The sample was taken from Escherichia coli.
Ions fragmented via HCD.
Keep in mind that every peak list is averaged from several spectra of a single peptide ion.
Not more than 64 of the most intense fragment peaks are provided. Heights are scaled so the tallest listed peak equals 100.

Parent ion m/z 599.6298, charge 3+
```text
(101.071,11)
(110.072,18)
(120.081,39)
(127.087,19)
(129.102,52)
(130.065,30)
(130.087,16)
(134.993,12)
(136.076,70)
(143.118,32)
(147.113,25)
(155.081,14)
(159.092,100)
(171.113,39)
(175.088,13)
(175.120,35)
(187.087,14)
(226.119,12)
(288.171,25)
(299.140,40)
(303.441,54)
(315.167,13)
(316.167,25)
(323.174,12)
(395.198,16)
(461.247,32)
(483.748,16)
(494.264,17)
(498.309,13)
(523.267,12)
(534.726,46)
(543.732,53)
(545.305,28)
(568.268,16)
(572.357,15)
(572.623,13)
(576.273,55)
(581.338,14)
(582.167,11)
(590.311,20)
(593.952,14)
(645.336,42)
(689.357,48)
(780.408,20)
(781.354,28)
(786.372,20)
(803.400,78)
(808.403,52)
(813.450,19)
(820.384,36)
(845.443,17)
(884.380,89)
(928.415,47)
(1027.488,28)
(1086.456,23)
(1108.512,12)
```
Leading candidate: VRELM(+15.99)YWNLDNTAR, probability 0.99
Molecular formula: C78H121N23O24S | Share of listed intensity explained: 40% | Bonds covered: 8 of 13
Peak assignments: {"y1": 175.120, "y4": 461.247, "y5": 576.273, "y6": 689.357, "y7": 803.400, "b4": 498.309, "b5": 645.336, "b5^2": 323.174, "b6": 808.403, "b8": 1108.512, "y7-NH3": 786.372, "y9-NH3^2": 568.268, "b2-NH3^2": 120.081, "b5-CH4SO": 581.338, "a6": 780.408, "precursor-NH3^3": 593.952, "Imm-Y": 136.076, "Imm-W": 159.092}